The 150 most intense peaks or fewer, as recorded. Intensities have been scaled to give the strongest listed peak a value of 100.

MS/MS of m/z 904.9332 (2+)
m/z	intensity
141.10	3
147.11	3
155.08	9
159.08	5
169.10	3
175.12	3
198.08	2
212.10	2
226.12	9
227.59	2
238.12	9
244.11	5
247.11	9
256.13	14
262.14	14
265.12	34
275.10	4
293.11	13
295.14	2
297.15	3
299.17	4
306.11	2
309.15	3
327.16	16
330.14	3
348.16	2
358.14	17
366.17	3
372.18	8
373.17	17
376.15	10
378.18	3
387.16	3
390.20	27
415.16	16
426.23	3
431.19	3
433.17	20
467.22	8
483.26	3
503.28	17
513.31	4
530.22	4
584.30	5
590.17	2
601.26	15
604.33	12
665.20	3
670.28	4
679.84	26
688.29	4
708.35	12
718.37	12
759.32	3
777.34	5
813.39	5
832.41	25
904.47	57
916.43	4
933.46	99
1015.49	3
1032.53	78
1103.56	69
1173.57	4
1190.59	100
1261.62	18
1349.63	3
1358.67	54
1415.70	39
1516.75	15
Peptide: EYTGPASAVTNNTIQDK
Assignment confidence: secure, 99%
Mods: none
Chemical formula: C76H121N21O30
Error: -3.9 ppm
Matched intensity: 77%
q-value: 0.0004
Protein: (thale cress) hypothetical protein (AT9943_LOCUS14297, A0A7G2EW36)
Order not shown by the fragments: E1-Y2
Peak annotations:
147.11,y1+ +K
262.14,y2+ +D
390.20,y3+ +Q
503.28,y4+ +I
604.33,y5+ +T
718.37,y6+ +N
832.41,y7+ +N
933.46,y8+ +T
1032.53,y9+ +V
1103.56,y10+ +A
1190.59,y11+ +S
1261.62,y12+ +A
679.84,y13++ +P
1415.70,y14+ +G
708.35,y14++
1516.75,y15+ +T
293.11,b2+ +EY
777.34,b8+
372.18,y3-H2O+
373.17,y3-NH3+
916.43,y8-NH3+
1173.57,y11-NH3+
275.10,b2-H2O+
376.15,b3-H2O+
433.17,b4-H2O+
530.22,b5-H2O+
601.26,b6-H2O+
688.29,b7-H2O+
759.32,b8-H2O+
265.12,a2+
141.10,int PA-CO
155.08,int GP
169.10,int PA
226.12,int GPA
238.12,int TGP-H2O
256.13,int TGP
327.16,int TGPA
330.14,int TNN
426.23,int PASAV
431.19,int TNNT

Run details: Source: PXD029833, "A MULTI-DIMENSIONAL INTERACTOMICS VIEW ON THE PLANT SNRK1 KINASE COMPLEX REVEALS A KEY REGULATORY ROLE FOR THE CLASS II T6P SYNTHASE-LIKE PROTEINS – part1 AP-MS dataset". The sample is from Arabidopsis thaliana. Cleavage enzyme: trypsin.